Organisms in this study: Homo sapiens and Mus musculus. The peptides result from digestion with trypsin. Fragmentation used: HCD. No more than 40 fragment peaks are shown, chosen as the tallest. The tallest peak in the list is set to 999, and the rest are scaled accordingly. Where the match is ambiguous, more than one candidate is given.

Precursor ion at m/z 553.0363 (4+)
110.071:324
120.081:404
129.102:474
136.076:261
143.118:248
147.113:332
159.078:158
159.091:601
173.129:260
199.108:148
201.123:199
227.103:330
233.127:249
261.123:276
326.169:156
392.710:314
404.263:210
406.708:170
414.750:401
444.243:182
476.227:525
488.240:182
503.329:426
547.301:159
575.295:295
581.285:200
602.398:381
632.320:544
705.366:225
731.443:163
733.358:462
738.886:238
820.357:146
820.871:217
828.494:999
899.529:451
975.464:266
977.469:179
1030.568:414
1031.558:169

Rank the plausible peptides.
{"RSTMVGTPYWMAPEVVTRK": "very high"}

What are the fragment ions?
147.113 (y1 +K), 404.263 (y3 +TR), 503.329 (y4 +V), 602.398 (y5 +V), 731.443 (y6 +E), 828.494 (y7 +P), 414.750 (y7^2+), 899.529 (y8 +A), 1030.568 (y9 +M), 738.886 (y12^2+ +PYW), 476.227 (b4), 575.295 (b5 +V), 632.320 (b6 +G), 733.358 (b7 +T), 129.102 (y1-18), 406.708 (b8-18^2+), 975.464 (b9-18), 488.240 (b9-18^2+), 581.285 (b10-18^2+), 547.301 (a5), 705.366 (a7), 159.078 (int GT), 173.129 (int VT-28), 199.108 (int TP), 201.123 (int VT), 227.103 (int PE), 233.127 (int PY-28), 261.123 (int PY), 326.169 (int PEV), 136.076 (Y immonium), 159.091 (W immonium)

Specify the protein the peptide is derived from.
Serine/threonine-protein kinase PAK 1 (PAK1, Q13153, Homo sapiens), residues 421 to 439; the same sequence is also encoded elsewhere (other genes: 5).

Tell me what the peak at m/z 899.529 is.
Peak m/z 899.529 -> y8: the last 8 residues (APEVVTRK), charge 1+.

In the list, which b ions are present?
b4, b5, b6 and b7.

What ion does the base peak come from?
The annotation at m/z 828.494 is y7, which stands for the last 7 residues (PEVVTRK), charge 1+.